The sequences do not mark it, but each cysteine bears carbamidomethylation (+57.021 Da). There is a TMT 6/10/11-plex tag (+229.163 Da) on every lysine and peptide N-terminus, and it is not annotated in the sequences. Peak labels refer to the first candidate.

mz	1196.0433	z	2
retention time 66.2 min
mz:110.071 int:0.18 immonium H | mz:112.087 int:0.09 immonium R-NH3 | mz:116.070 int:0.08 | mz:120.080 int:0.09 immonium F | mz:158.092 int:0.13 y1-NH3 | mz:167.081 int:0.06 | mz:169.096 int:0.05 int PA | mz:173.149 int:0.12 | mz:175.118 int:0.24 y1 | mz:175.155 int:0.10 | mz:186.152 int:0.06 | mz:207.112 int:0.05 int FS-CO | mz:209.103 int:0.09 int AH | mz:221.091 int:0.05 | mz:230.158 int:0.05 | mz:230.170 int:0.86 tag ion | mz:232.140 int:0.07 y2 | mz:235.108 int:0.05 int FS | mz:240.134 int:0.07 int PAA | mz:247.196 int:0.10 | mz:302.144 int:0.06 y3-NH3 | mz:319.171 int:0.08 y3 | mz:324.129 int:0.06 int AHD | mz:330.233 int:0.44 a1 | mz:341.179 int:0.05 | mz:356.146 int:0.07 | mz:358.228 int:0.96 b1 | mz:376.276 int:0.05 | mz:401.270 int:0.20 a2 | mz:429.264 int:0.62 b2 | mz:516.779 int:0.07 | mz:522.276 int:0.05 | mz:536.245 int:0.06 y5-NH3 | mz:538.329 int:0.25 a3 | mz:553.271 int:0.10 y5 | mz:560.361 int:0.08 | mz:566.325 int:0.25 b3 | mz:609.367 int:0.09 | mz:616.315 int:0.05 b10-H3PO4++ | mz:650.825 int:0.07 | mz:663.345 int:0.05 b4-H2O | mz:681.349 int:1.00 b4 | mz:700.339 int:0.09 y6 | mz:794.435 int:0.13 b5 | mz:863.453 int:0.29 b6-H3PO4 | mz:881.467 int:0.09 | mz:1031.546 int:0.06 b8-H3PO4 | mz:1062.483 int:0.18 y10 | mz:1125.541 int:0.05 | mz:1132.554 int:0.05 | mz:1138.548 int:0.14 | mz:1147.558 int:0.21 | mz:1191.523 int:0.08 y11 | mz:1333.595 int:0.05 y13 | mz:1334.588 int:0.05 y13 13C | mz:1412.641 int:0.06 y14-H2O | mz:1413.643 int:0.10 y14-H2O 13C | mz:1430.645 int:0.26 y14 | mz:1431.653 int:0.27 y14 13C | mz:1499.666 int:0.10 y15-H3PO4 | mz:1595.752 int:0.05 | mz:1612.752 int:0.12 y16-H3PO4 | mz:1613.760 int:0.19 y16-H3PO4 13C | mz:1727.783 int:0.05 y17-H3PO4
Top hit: QAHDLS(+79.97)PAAESSSTFSFSGR - very strong, 99%
PTMs: phosphorylation on S6; Chemical formula: C96[13C]4H153N27[15N]O38P; Monoisotopic mass: 2390.0743 Da; Precursor mass error: -0.9 ppm; Share of listed intensity explained: 83%; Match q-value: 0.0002; From protein: Supervillin (SVIL, O95425); Species: Homo sapiens; Neutral mass: 2390.072 Da

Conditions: Organism(s): Homo sapiens. Phosphoproteomics of three human biliary tract cancer cell lines treated briefly with the LAT1 inhibitor JPH203 versus untreated controls. Cells were treated for 15 or 30 minutes to find immediate phosphorylation signaling changes. Experimental condition: material: biliary tract cancer cells; strain: KKU-100; time: 15 min; extract: Fe(III)-IMAC phosphopeptide enrichment. Protein digestion was performed with trypsin. Which instrument? Q Exactive.